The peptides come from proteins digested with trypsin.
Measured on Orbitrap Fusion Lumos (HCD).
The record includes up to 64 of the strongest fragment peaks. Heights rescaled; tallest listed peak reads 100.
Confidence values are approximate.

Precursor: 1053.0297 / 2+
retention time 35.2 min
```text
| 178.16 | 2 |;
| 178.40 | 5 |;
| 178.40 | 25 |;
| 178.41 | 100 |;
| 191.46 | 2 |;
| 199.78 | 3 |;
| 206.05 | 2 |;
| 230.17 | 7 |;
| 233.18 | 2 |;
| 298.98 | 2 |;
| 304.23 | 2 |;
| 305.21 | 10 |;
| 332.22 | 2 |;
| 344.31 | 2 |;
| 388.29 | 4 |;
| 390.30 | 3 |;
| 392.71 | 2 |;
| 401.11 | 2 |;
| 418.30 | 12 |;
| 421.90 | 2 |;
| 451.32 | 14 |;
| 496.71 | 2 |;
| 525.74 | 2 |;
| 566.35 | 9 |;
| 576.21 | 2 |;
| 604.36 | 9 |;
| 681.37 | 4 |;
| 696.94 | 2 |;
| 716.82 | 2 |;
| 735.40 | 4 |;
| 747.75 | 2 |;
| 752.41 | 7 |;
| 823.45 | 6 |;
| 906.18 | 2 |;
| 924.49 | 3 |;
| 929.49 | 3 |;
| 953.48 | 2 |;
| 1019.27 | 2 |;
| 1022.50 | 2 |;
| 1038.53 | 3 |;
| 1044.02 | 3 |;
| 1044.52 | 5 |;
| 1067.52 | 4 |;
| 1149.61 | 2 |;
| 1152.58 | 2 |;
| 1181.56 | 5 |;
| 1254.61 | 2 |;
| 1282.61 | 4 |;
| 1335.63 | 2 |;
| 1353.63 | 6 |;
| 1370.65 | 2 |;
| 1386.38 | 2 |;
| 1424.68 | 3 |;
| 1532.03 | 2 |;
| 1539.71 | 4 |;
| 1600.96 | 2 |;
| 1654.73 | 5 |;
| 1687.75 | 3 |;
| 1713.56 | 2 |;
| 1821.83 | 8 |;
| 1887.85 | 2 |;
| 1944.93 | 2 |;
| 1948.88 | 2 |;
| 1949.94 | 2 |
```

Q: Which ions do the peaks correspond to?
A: 451.32 [y1 +K[TMTpro]]; 566.35 [y2 +D]; 681.37 [y3 +D]; 752.41 [y4 +A]; 823.45 [y5 +A]; 924.49 [y6 +T]; 1038.53 [y7 +N]; 1152.58 [y8 +N]; 1370.65 [y9 +W[Dioxidation]]; 1687.75 [y12 +GEM]; 418.30 [b1 +[TMTpro]-L]; 604.36 [b3 +GE]; 735.40 [b4 +M]; 953.48 [b5 +W[Dioxidation]]; 1067.52 [b6 +N]; 1181.56 [b7 +N]; 1282.61 [b8 +T]; 1353.63 [b9 +A]; 1424.68 [b10 +A]; 1539.71 [b11 +D]; 1654.73 [b12 +D]; 1335.63 [b9-H2O]; 390.30 [a1]; 1254.61 [a8]; 1044.02 [precursor-H2O^2]; 1044.52 [precursor-NH3^2]; 305.21 [whole tag]

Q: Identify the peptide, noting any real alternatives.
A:
- [TMTpro]-LGEMW[Dioxidation]NNTAADDK[TMTpro] 90%

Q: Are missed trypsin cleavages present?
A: Missed sites: 0.

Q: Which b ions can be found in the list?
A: b1, b3, b4, b5, b6, b7, b8, b9, b10, b11 and b12.

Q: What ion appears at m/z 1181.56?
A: m/z 1181.56 is due to b7, that is, the first 7 residues (LGEMWNN), charge 1+.